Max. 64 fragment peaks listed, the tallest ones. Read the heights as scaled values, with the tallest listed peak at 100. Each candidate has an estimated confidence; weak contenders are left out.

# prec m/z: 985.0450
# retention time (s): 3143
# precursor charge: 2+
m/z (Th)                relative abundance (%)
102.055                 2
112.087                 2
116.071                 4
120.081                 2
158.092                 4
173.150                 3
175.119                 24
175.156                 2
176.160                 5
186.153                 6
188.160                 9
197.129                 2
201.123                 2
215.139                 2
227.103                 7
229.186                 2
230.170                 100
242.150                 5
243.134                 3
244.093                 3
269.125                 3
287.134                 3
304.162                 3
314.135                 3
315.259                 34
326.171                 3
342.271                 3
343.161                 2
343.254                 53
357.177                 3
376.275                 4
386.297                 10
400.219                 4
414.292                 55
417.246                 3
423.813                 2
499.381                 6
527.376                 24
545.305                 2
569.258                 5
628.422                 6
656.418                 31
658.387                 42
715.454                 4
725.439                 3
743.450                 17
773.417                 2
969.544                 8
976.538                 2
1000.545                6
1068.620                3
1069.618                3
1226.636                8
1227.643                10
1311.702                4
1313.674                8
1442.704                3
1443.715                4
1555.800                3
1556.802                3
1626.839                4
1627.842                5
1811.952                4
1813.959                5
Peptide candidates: {"(tmt)-LALESPEVQDLQLER": "99%"}
Molecular formula: C83[13C]4H146N21[15N]O29; Calculated mass: 1968.0731 Da; Backbone bonds with an ion: 13 of 14; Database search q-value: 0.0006; Protein: Vacuolar protein sorting-associated protein 37C (Vps37c, Q8R105); Protein positions: 25-39; Taxon: Mus musculus; Observed mass: 1968.075 Da
Matched peaks:
102.055 → Imm-E
112.087 → Imm-R-NH3
158.092 → y1-NH3
175.119 → y1
215.139 → internal LE-CO
227.103 → internal PE
230.170 → tag ion
242.150 → internal LQ
243.134 → internal LE
244.093 → internal QD
287.134 → y2-NH3
304.162 → y2
314.135 → internal ESP
315.259 → a1
326.171 → internal PEV
343.161 → internal VQD
343.254 → b1
357.177 → internal EVQ
386.297 → a2
400.219 → y3-NH3
414.292 → b2
417.246 → y3
499.381 → a3
527.376 → b3
545.305 → y4
569.258 → internal PEVQD
628.422 → a4
656.418 → b4
658.387 → y5
715.454 → a5
725.439 → b5-H2O
743.450 → b5
773.417 → y6
969.544 → b7
976.538 → parent-NH3^2
1000.545 → y8
1068.620 → b8
1069.618 → b8 13C
1226.636 → y10
1227.643 → y10 13C
1311.702 → b10
1313.674 → y11
1442.704 → y12
1443.715 → y12 13C
1555.800 → y13
1556.802 → y13 13C
1626.839 → y14
1627.842 → y14 13C

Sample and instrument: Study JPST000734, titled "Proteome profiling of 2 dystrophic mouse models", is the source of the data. organism=Mus musculus. Conditions of this sample: strain: C57BL/6 background; material: tibialis anterior muscle; health: mixed: healthy and Duchenne muscular dystrophy models; time: 80 weeks of age; multiplexed genotypes: wild type, mdx, mdx52 (3 mice each); fraction: IEF fraction 18. The peptides come from proteins digested with trypsin. The fragmentation method was HCD, and the measurements were made on Q Exactive.